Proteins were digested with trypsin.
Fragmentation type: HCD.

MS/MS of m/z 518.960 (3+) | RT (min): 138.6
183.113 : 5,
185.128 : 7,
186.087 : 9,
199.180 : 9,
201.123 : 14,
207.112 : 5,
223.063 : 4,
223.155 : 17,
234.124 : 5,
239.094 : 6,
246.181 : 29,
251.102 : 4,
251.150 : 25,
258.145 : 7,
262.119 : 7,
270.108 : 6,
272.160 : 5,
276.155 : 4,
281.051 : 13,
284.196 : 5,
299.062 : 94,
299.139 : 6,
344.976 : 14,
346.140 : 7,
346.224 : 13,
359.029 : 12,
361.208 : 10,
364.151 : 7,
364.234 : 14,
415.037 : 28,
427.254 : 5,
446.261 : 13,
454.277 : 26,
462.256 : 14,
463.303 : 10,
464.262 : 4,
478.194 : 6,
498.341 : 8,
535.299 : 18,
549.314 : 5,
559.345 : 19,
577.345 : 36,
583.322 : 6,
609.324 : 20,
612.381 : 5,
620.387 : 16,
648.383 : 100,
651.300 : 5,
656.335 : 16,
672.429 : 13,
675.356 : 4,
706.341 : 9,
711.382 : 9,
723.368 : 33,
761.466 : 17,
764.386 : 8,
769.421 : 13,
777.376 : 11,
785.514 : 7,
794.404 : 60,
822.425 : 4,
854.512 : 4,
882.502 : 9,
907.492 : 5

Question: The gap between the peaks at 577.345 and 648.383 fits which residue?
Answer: gap=71.038; residue=alanine (A); residue mass=71.037

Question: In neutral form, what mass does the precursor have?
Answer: 1553.858 Da, obtained as 3 × (m/z − 1.00728).

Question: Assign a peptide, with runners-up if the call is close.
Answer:
  HIIVGGAIANFTDVK [99%]

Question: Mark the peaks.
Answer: 648.383 b(7), 794.404 y(7), 577.345 b(6), 723.368 y(6), 246.181 y(2), 251.150 b(2), 609.324 y(5), 223.155 a(2), 761.466 b(8), 620.387 a(7), 364.234 b(3), 462.256 y(4), 346.224 b(3)-H2O, 777.376 y(7)-NH3, 463.303 b(4), 361.208 y(3), 706.341 y(6)-NH3, 186.087 int AN, 364.151 int FTD, 346.140 int FTD-H2O, 185.128 int AI, 262.119 int NF, 478.194 int NFTD, 907.492 y(8), 234.124 int NF-CO

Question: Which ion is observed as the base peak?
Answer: mz=648.383; ion=b(7); description=the first 7 residues (HIIVGGA), charge 1+